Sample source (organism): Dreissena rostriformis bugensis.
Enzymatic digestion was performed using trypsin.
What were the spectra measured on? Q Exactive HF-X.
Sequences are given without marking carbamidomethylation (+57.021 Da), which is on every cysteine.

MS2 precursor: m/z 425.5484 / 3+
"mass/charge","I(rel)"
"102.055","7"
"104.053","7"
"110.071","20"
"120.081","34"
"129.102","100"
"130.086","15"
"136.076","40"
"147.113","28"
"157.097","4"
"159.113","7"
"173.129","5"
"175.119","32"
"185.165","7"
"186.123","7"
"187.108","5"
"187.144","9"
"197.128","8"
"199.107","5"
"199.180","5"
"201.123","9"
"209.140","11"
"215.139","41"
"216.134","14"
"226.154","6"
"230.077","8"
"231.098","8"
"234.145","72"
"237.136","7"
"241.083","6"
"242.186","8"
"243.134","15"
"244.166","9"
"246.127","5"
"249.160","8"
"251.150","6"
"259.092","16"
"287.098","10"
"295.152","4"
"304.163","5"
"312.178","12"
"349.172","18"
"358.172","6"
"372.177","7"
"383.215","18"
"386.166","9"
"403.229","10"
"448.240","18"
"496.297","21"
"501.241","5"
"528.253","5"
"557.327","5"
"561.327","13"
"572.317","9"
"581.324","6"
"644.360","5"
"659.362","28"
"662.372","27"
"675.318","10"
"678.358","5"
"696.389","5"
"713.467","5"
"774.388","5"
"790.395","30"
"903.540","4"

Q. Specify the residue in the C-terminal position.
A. Arginine, R.

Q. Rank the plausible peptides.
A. VGDNVMYLAHR (99%)

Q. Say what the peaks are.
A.
175.119  y1
312.178  y2
383.215  y3
496.297  y4
659.362  y5
790.395  y6
157.097  b2
386.166  b4
295.152  y2-NH3
129.102  a2
358.172  a4
287.098  GDN internal
104.053  imm M
110.071  imm H
136.076  imm Y

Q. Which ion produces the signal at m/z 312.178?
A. Assignment for m/z 312.178: y2, i.e. the last 2 residues (HR), charge 1+.